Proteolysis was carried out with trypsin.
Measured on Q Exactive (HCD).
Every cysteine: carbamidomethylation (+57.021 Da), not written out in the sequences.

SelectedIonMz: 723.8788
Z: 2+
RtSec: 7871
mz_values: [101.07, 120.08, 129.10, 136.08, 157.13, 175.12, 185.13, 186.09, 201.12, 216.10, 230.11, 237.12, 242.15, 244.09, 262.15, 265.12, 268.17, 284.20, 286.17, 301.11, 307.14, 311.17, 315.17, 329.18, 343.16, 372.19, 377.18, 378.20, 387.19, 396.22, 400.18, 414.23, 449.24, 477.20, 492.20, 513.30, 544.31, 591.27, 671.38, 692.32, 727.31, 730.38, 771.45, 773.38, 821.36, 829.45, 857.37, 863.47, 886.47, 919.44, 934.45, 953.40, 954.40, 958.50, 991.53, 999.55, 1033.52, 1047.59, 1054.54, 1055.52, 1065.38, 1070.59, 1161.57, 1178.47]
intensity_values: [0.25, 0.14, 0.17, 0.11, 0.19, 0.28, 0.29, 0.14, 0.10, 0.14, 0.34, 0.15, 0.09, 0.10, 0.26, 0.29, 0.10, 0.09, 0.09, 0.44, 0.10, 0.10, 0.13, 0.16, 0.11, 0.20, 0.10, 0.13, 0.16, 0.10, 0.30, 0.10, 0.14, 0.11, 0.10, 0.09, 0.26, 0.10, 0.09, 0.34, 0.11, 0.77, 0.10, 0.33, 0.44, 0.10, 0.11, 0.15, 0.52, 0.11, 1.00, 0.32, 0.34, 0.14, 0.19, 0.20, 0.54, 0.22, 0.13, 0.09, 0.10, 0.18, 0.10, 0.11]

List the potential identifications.
LATQVLETVDDSR
Estimated probability: 0.99

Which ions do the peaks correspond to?
101.07 (imm(Q)) | 157.13 (a2) | 175.12 (y1) | 185.13 (b2) | 262.15 (y2) | 268.17 (b3-H2O) | 286.17 (b3) | 311.17 (internal TQV-H2O) | 329.18 (internal TQV) | 377.18 (y3) | 396.22 (b4-H2O) | 414.23 (b4) | 492.20 (y4) | 513.30 (b5) | 591.27 (y5) | 692.32 (y6) | 821.36 (y7) | 934.45 (y8) | 1033.52 (y9) | 1161.57 (y10)